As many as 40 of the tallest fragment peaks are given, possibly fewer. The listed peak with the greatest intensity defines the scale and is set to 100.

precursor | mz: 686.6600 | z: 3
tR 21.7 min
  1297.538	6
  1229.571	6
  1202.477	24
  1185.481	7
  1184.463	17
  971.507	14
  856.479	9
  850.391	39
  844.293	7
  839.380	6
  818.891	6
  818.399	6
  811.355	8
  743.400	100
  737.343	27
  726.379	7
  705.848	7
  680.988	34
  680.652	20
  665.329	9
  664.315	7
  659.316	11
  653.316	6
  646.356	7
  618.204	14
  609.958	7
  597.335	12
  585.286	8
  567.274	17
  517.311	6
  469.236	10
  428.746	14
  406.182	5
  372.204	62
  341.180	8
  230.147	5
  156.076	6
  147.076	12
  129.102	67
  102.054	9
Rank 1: ETKPEPM(+15.99)EEDLPENKKQ
Confidence: confident
Chemical formula: C86H140N22O34S; Calculated mass: 2056.9623 Da; Cleavages seen: 9 of 16; Source protein: Stress-induced-phosphoprotein 1 (STIP1, P31948); Position in protein: 208-224; Species: Homo sapiens
Peak assignments: 743.400 y_6, 372.204 y_6 2+, 850.391 y_14 2+, 680.988 p-NH3 3+, 737.343 y_12 2+, 1202.477 b_10, 680.652 p-H2O 3+, 1184.463 b_10-H2O, 567.274 b_5-H2O, 618.204 int PM(+15.99)EED, 971.507 y_8, 428.746 y_7 2+, 597.335 int PENKK, 147.076 y_1, 469.236 int PENK, 102.054 a_1, 665.329 p-CH4SO 3+, 856.479 y_7, 811.355 b_7-H2O, 585.286 b_5, 341.180 b_3-H2O, 646.356 y_5, 609.958 y_15 3+, 726.379 y_6-NH3, 517.311 y_4, 230.147 int TK, 406.182 b_7-H2O 2+

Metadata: The sample originates from Homo sapiens. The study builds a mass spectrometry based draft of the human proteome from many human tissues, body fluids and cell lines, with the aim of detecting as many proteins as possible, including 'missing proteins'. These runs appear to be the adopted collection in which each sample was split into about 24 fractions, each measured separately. Which fragmentation method? HCD.